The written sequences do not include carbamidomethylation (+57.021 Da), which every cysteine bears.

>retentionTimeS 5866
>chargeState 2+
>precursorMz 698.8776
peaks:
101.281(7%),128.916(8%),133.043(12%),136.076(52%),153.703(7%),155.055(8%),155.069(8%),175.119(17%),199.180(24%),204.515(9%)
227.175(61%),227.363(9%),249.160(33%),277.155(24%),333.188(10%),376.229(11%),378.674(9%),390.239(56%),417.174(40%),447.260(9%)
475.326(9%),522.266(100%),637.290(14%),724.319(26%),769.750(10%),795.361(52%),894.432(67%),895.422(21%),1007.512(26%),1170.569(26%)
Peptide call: ILYIVASDPYSR
Probability correct: 99%
Modified residues: none
Calculated mass: 1395.7398 Da
Error: +0.6 ppm
Share of listed intensity explained: 77%
Bond coverage: 8 of 11
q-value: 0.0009
Order not fixed by the main ion series: P9-S11
Assigned peaks:
136.08  imm(Y)
175.12  y1
199.18  a2
227.18  b2
249.16  LY-CO internal
277.16  LY internal
390.24  b3
447.26  YIVA internal
522.27  y4
637.29  y5
724.32  y6
795.36  y7
894.43  y8
1007.51  y9
1170.57  y10

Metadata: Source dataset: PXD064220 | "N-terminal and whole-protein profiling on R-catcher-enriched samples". Biological source: Homo sapiens. Experimental condition: material: cell line lysate, R-catcher-enriched proteins; treatment: R-catcher pull-down (N-terminal arginylation binder); extract: whole-protein tryptic digest, high-pH RPLC fractionated; fraction: high-pH fraction 11. Proteolytic enzyme: trypsin. Mass spectrometer: Q Exactive. Fragmentation method: HCD.